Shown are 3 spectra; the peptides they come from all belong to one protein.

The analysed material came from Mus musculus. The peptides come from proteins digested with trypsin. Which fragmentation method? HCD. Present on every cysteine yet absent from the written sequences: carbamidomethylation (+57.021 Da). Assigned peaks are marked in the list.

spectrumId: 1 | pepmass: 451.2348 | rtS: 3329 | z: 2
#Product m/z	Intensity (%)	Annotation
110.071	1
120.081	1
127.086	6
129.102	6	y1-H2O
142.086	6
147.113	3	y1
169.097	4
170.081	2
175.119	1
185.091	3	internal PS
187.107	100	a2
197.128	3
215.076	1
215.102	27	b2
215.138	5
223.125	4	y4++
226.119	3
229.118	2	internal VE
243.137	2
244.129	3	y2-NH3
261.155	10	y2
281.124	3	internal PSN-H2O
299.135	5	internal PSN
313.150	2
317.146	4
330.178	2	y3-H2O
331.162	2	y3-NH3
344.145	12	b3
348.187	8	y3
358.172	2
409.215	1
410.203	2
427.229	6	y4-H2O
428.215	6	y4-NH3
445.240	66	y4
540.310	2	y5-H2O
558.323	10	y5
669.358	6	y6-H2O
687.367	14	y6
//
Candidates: {"DVEIPSNK": "near certain, 99%"}

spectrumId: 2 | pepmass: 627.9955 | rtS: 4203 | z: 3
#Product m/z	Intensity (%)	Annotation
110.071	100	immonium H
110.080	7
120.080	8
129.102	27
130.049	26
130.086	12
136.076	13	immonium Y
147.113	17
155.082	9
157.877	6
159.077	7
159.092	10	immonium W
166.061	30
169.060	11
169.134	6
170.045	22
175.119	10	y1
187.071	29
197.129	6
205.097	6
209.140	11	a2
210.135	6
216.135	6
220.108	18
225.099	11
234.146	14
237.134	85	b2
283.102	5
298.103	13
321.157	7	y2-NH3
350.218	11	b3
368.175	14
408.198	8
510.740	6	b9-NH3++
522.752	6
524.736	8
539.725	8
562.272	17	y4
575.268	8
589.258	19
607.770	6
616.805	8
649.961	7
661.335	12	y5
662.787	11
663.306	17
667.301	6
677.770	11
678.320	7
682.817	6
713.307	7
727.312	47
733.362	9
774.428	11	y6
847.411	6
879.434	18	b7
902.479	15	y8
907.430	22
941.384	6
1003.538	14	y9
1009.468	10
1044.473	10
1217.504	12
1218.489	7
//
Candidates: {"VHIWNTQTGALVHSYR": "near certain, 99%"}

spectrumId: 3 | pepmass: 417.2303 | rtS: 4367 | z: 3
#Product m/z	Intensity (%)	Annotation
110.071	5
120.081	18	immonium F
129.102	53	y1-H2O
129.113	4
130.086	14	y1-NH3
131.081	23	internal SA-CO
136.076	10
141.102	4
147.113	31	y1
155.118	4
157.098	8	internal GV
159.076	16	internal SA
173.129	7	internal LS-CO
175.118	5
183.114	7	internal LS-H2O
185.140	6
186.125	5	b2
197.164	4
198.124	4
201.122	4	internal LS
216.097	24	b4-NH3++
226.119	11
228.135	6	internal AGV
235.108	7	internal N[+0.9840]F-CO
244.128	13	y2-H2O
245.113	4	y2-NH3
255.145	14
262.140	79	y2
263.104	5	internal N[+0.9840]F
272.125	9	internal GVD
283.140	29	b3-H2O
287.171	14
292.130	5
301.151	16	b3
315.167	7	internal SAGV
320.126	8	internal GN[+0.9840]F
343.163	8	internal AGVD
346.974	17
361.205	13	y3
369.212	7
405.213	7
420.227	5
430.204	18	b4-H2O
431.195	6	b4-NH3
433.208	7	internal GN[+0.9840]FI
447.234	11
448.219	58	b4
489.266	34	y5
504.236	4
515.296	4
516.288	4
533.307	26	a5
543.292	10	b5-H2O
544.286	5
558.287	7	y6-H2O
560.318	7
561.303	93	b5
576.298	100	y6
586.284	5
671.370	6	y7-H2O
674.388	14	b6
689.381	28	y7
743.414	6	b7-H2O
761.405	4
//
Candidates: {"KGN[+0.9840]FILSAGVDK": "near certain, 98%"}

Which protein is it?
F-box-like/WD repeat-containing protein TBL1XR1 (Tbl1xr1, Q8BHJ5).

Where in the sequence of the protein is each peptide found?
DVEIPSNK (154-161), KGNFILSAGVDK (277-288), VHIWNTQTGALVHSYR (466-481).

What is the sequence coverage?
The sequence coverage is 36 of 514 residues, equal to 7%.